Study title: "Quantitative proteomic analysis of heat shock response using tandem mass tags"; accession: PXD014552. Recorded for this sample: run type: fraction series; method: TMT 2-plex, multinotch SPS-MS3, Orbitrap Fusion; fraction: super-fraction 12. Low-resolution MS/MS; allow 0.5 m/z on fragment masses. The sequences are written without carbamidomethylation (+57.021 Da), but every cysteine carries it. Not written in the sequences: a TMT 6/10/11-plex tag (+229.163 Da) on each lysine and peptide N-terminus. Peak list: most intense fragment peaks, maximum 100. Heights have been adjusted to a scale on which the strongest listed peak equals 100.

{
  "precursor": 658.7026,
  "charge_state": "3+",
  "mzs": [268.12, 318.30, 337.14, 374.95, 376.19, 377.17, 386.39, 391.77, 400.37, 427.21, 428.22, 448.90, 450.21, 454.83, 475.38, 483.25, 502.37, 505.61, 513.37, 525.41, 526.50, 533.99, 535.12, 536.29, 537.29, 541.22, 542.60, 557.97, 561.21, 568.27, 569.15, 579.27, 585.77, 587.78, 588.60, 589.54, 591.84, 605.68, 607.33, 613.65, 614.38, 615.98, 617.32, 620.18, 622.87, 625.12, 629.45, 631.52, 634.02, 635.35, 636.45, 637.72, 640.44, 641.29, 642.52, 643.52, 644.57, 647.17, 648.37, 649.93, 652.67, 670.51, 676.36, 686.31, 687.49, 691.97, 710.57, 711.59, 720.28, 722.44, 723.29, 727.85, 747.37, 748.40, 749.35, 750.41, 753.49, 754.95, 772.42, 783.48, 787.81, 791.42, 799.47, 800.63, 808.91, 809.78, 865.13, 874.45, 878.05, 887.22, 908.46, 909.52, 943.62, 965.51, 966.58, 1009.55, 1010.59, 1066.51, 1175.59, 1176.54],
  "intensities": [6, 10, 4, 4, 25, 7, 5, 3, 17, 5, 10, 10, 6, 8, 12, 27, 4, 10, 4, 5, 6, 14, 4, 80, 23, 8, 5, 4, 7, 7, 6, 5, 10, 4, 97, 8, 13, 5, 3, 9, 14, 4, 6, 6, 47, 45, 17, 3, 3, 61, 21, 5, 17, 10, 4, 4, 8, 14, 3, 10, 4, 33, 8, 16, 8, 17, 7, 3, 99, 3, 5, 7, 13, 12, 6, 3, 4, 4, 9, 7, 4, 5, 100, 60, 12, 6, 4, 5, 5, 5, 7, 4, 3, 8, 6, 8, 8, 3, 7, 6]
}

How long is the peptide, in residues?
It has 14 residues.

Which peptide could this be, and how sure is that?
SGTPNIPIGCIVCK [near certain, 99%]

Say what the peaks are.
[(318.30, "y3++"), (376.19, "y1"), (377.17, "y1 isotope"), (400.37, "b6++"), (448.90, "b7++"), (475.38, "b3"), (483.25, "y6++"), (505.61, "b8++"), (533.99, "b9++"), (536.29, "y2"), (537.29, "y2 isotope"), (588.60, "y8++"), (613.65, "b10++"), (617.32, "y3-H2O"), (635.35, "y3"), (636.45, "y3 isotope"), (670.51, "b11++"), (686.31, "b5"), (687.49, "b5 isotope"), (720.28, "b12++"), (748.40, "y4"), (749.35, "y4 isotope"), (799.47, "b6"), (800.63, "b6 isotope"), (908.46, "y5"), (909.52, "y5 isotope"), (965.51, "y6"), (966.58, "y6 isotope"), (1009.55, "b8"), (1066.51, "b9"), (1175.59, "y8")]

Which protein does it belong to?
N-alpha-acetyltransferase 30 (MAK3, Q03503), residues 55 to 68.

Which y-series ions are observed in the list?
y1, y2, y3, y4, y5, y6 and y8.

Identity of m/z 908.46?
The ion y5 accounts for m/z 908.46: the last 5 residues (CIVCK), charge 1+.

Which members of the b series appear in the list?
b3, b5, b6, b7, b8, b9, b10, b11 and b12.